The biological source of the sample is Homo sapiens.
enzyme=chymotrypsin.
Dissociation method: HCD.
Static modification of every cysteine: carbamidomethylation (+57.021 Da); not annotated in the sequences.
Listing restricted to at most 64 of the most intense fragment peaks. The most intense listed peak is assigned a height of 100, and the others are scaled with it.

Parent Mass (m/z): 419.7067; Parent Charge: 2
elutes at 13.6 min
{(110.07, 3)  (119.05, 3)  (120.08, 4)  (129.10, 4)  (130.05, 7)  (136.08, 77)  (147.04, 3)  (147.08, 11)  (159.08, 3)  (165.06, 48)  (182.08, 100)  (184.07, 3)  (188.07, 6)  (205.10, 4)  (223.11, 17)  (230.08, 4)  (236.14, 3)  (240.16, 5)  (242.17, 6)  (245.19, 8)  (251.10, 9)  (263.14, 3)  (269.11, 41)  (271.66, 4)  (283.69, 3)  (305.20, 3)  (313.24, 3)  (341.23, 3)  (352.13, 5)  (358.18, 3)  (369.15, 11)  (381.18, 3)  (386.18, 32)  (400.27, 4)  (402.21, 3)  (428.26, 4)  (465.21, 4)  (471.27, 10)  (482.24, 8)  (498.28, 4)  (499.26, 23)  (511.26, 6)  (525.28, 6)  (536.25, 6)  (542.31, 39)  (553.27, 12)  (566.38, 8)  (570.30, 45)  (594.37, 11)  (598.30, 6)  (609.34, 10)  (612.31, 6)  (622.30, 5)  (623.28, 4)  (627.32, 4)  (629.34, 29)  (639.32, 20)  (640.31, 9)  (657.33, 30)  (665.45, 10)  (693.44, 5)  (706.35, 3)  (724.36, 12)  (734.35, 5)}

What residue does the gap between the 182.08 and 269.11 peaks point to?
The distance between the peaks is 87.03, which fits the residue mass of serine (S), 87.03.

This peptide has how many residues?
7 amino acid residues.

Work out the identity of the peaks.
{"y_1 +Y": 182.08, "y_2 +S": 269.11, "y_5 +RLA": 609.34, "y_6 +D": 724.36, "b_2 +ND": 230.08, "b_3 +R": 386.18, "b_4 +L": 499.26, "b_5 +A": 570.30, "b_6 +S": 657.33, "y_2-H2O": 251.10, "y_6-H2O": 706.35, "b_3-NH3": 369.15, "b_4-NH3": 482.24, "b_5-NH3": 553.27, "b_6-H2O": 639.32, "b_6-NH3": 640.31, "a_3": 358.18, "a_4": 471.27, "a_5": 542.31, "a_6": 629.34, "int. AS": 159.08, "int. RLA": 341.23, "int. RLAS": 428.26, "Y immonium": 136.08}

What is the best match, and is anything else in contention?
NDRLASY
Estimated probability: 0.99

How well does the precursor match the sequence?
The error is +0.9 ppm relative to the theoretical m/z of 419.7063.

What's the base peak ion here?
The ion at m/z 182.08 is y_1, corresponding to the last residue (Y), charge 1+.